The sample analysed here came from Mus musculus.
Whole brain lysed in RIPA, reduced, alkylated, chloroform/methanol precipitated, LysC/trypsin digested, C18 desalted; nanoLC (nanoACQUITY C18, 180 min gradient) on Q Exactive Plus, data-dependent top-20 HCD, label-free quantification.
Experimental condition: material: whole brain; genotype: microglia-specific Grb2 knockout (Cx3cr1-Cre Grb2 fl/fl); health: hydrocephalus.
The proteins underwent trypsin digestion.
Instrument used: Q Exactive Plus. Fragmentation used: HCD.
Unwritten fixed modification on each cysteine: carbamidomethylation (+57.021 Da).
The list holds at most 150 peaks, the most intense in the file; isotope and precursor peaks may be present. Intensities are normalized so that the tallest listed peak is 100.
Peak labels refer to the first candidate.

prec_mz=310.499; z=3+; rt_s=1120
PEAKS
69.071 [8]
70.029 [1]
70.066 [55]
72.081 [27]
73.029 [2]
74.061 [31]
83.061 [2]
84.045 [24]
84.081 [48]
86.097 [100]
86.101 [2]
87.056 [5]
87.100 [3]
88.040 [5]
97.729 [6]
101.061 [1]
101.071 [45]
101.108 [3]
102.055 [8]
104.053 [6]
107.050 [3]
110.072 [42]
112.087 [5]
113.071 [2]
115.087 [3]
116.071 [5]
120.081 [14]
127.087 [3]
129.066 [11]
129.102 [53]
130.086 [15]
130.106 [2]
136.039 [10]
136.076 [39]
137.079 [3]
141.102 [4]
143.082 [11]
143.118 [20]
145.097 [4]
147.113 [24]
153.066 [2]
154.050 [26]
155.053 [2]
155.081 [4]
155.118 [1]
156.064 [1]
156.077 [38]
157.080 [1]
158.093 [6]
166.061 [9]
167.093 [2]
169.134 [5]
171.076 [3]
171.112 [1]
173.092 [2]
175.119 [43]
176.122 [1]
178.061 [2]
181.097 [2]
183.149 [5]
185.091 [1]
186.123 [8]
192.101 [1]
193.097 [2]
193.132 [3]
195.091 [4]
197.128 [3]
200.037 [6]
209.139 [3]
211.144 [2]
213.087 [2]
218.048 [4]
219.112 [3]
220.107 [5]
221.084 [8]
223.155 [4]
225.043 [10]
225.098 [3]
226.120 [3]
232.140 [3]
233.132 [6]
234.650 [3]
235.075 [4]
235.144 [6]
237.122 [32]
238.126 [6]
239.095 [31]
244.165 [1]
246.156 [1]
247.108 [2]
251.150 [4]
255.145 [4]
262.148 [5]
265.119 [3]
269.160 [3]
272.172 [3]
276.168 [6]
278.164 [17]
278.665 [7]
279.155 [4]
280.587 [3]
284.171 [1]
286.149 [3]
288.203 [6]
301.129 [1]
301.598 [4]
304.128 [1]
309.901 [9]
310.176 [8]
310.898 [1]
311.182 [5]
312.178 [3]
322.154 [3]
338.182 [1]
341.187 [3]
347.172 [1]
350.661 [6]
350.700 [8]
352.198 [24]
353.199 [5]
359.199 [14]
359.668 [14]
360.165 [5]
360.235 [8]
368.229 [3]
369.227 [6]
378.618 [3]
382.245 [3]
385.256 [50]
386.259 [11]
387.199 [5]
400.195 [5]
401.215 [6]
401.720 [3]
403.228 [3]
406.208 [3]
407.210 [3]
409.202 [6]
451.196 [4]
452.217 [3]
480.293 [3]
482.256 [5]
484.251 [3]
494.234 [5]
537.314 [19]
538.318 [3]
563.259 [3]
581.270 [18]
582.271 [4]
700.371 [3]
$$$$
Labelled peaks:
y1 156.077
y2 255.145
y3 352.198
y4 480.293
y5 537.314
y5++ 269.160
y6 700.371
y7++ 401.215
b2 129.066
y4-NH3++ 232.140
a2 101.071
int GKPV 382.245
imm(P) 70.066
imm(V) 72.081
imm(T) 74.061
imm(K-NH3) 84.081
imm(K) 101.108
imm(H) 110.072
imm(Y) 136.076
imm(Y) 13C 137.079
y1 13C 157.080
y3 13C 353.199
y7++ 13C 401.720
y5 13C 538.318
First choice: GATYGKPVH (moderate)
Neutral mass: 928.475 Da